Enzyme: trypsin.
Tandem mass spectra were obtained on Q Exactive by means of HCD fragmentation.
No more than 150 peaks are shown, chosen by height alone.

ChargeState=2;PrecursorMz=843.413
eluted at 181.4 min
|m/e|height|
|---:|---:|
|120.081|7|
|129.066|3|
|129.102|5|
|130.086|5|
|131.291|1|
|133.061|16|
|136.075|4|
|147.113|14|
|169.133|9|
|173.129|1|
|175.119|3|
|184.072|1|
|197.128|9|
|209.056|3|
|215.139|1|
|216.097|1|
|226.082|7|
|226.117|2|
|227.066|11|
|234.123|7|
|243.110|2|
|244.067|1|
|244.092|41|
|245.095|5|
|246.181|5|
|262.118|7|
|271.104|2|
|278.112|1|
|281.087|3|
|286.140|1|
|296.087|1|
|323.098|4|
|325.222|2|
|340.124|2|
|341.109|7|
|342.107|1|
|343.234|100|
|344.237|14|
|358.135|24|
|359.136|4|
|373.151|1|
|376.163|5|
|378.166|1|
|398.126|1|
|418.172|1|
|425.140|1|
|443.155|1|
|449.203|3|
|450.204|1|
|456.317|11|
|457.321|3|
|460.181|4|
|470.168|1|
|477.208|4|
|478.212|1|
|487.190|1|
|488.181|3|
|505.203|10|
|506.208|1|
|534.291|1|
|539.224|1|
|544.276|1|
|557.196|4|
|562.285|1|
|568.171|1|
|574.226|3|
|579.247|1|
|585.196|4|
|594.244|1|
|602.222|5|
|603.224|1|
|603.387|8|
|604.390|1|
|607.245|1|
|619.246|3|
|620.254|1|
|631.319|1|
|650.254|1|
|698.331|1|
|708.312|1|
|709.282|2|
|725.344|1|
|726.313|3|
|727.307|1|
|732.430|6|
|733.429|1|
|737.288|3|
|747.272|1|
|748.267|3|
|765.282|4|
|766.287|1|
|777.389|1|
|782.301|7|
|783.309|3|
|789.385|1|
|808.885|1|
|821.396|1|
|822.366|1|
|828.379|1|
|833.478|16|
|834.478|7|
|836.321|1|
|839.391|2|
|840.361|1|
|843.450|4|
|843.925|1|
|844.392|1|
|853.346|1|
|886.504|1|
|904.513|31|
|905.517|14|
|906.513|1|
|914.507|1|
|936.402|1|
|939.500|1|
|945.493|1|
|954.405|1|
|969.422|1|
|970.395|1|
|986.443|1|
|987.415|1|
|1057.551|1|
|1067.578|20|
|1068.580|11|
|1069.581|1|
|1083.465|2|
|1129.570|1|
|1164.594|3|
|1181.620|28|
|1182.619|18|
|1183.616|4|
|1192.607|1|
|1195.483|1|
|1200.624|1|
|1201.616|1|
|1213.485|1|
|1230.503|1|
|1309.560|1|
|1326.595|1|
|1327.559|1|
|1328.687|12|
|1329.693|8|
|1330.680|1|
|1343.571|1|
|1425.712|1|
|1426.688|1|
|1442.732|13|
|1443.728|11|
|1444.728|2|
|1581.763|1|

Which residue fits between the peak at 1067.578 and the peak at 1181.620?
The gap is 114.042, which matches asparagine (N), residue mass 114.043.

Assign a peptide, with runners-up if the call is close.
DQNFNYATEFIPVK
Match confidence: firm

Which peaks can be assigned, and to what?
| m/z | ion |
|---|---|
| 343.234 | y3 |
| 244.092 | b2 |
| 904.513 | y8 |
| 1181.620 | y10 |
| 358.135 | b3 |
| 1067.578 | y9 |
| 1182.619 | y10 isotope |
| 833.478 | y7 |
| 147.113 | y1 |
| 344.237 | y3 isotope |
| 905.517 | y8 isotope |
| 1442.732 | y12 |
| 1328.687 | y11 |
| 456.317 | y4 |
| 227.066 | b2-NH3 |
| 1443.728 | y12 isotope |
| 1068.580 | y9 isotope |
| 505.203 | b4 |
| 169.133 | int(PV-CO) |
| 197.128 | int(PV) |
| 1329.693 | y11 isotope |
| 603.387 | y5 |
| 341.109 | b3-NH3 |
| 234.123 | int(NF-CO) |
| 262.118 | int(NF) |
| 834.478 | y7 isotope |
| 226.082 | b2-H2O |
| 120.081 | Imm-F |
| 732.430 | y6 |
| 130.086 | y1-NH3 |
| 129.102 | y1-H2O |
| 245.095 | b2 isotope |
| 602.222 | b5-NH3 |
| 376.163 | int(NFN) |
| 246.181 | y2 |
| 1183.616 | y10 2nd isotope |
| 765.282 | b6-NH3 |
| 136.075 | Imm-Y |
| 477.208 | a4 |
| 359.136 | b3 isotope |
| 449.203 | int(ATEF) |
| 457.321 | y4 isotope |
| 1164.594 | y10-NH3 |
| 488.181 | b4-NH3 |
| 619.246 | b5 |
| 1444.728 | y12 2nd isotope |
| 340.124 | b3-H2O |
| 325.222 | y3-H2O |
| 243.110 | int(QN) |
| 278.112 | int(NY) |
| 539.224 | int(NFNY) |
| 487.190 | b4-H2O |
| 603.224 | b5-NH3 isotope |
| 836.321 | b7-NH3 |
| 1213.485 | b10-NH3 |
| 506.208 | b4 isotope |
| 766.287 | b6-NH3 isotope |
| 1069.581 | y9 2nd isotope |
| 378.166 | int(TEF) |
| 1425.712 | y12-NH3 |
| 733.429 | y6 isotope |
| 478.212 | a4 isotope |
| 777.389 | y13-NH3 2+ |
| 1230.503 | b10 |
| 604.390 | y5 isotope |
| 216.097 | a2 |
| 906.513 | y8 2nd isotope |
| 853.346 | b7 |
| 534.291 | y9 2+ |
| 450.204 | int(ATEF) isotope |
| 620.254 | b5 isotope |
| 886.504 | y8-H2O |

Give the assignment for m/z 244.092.
m/z 244.092 is identified as b2, representing the first 2 residues (DQ), charge 1+.

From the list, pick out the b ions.
b2, b3, b4, b5, b7 and b10.